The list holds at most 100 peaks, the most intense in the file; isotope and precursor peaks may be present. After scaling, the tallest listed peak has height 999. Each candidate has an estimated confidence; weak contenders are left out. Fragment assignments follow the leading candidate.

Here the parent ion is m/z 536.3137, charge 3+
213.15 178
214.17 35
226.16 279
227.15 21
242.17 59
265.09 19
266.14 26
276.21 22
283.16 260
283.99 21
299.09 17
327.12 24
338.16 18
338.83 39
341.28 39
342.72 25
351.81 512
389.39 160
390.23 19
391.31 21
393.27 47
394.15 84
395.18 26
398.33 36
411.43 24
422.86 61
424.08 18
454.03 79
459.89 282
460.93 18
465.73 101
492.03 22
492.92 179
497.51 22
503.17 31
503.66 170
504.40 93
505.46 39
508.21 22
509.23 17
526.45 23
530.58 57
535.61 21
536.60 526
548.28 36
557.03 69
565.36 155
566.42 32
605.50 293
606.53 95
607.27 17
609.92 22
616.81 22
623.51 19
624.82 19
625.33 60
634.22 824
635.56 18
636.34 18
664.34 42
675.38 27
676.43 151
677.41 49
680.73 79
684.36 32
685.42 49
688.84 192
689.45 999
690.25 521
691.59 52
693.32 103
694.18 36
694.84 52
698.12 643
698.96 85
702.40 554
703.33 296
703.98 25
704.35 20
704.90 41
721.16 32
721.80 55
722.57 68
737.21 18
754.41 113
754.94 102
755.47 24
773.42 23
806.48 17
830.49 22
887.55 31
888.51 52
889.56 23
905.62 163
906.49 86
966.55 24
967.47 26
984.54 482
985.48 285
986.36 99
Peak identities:
ion	m/z
y2 +TR	276.21
y4 +DL	504.40
y6 +PT	702.40
y7 +K	830.49
y9 +PG	984.54
y10(2+) +K	557.03
y12(2+) +GP	634.22
y13(2+) +Q	698.12
y13(3+)	465.73
y14(2+) +I	754.41
y14(3+)	503.66
b2 +VI	213.15
b3 +Q	341.28
b4 +G	398.33
b9	905.62
b12(2+) +PTD	609.92
y6-18	684.36
y6-17	685.42
y6(2+) or b7-18(2+)	351.81
y3 or b8(2+)	389.39
y9(2+) or b10-18(2+)	492.92
y4 13C	505.46
y6 13C	703.33
b9 13C	906.49
y9 13C	985.48
Candidate peptides:
  VIQGPKPGKPTDLTR (near certain)
Mods: none | Cleavages seen: 11 of 14 | Precursor neutral mass: 1605.919 Da | Termini: one end was not made by the enzyme | Order not shown by the fragments: P7-G8, P10-T11, T14-R15

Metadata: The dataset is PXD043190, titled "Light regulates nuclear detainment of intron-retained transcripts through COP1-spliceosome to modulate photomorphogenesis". Species sampled: Arabidopsis thaliana. Peptides were generated by digestion with trypsin. The spectra come from Orbitrap Fusion, and fragmentation was by HCD. Fragments were measured at unit resolution, so match them within 0.5 m/z.